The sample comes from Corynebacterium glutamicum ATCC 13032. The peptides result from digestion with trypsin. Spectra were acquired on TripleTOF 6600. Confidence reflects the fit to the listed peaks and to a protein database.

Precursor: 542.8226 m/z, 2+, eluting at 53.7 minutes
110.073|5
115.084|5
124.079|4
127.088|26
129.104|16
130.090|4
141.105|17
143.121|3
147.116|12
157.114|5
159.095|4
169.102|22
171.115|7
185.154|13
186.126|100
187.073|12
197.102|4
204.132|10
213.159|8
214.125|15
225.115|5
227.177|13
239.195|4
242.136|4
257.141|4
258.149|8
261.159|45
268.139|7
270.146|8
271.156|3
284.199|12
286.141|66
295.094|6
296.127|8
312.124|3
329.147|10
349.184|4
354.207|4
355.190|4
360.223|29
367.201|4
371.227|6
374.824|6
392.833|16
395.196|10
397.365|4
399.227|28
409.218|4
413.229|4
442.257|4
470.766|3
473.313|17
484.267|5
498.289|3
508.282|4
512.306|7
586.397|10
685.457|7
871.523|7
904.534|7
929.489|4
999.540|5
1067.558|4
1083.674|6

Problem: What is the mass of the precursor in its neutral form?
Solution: Subtract 1.00728 from the m/z and multiply the result by 2: 1083.631 Da.

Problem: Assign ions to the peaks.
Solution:
a2	186.13
internal-VDA	286.14
y3	261.16
y4	360.22
internal-DAVI	399.23
y5	473.31
y1-H2O	129.10
internal-AVI	284.20
y6	586.40
b3	329.15
y2	204.13
y7	685.46
y9	871.52
b3-NH3	312.12

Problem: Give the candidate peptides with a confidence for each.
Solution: NVDAVILVGGK
Confidence: secure, 99%
Could also be: nothing close

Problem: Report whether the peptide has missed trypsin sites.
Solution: There are none.

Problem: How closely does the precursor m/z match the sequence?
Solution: The error is +1.7 ppm relative to the theoretical m/z of 542.8217.

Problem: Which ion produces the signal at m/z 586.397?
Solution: m/z 586.397 is due to y6, that is, the last 6 residues (ILVGGK), charge 1+.